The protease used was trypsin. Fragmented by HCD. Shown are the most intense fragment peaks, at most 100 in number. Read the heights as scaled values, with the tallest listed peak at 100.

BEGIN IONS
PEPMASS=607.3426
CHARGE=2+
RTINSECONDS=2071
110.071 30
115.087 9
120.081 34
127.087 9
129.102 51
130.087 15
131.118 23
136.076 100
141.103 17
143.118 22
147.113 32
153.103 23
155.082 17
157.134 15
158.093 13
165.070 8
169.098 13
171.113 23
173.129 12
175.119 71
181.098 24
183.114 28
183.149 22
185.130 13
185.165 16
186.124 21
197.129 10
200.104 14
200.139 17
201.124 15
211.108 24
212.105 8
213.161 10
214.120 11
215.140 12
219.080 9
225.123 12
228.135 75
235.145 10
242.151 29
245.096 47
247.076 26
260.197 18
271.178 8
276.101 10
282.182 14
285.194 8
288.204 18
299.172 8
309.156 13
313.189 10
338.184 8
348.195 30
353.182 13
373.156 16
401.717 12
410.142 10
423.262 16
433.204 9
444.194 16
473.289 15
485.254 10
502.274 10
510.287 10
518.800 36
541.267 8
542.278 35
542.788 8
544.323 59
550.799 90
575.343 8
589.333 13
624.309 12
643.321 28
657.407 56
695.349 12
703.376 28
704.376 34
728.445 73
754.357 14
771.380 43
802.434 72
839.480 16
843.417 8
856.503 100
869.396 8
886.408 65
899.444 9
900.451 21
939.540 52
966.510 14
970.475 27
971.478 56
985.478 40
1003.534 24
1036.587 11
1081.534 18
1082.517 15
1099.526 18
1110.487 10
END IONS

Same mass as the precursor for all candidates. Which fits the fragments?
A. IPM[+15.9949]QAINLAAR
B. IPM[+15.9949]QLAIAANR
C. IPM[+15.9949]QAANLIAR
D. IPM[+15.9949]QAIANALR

Best fit: D

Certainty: very high, 99%
Peak labels: 158.093 y1-NH3, 175.119 y1, 183.149 a2, 271.178 y2-NH3, 288.204 y2, 299.172 internal-IAN, 313.189 internal-QAI, 373.156 internal-PM[+15.9949]Q, 444.194 internal-PM[+15.9949]QA, 473.289 y4, 502.274 y9++, 518.800 y10-CH4SO++, 544.323 y5, 550.799 y10++, 575.343 parent-CH4SO++, 657.407 y6, 728.445 y7, 839.480 y8-NH3, 856.503 y8, 939.540 y9-CH4SO, 1003.534 y9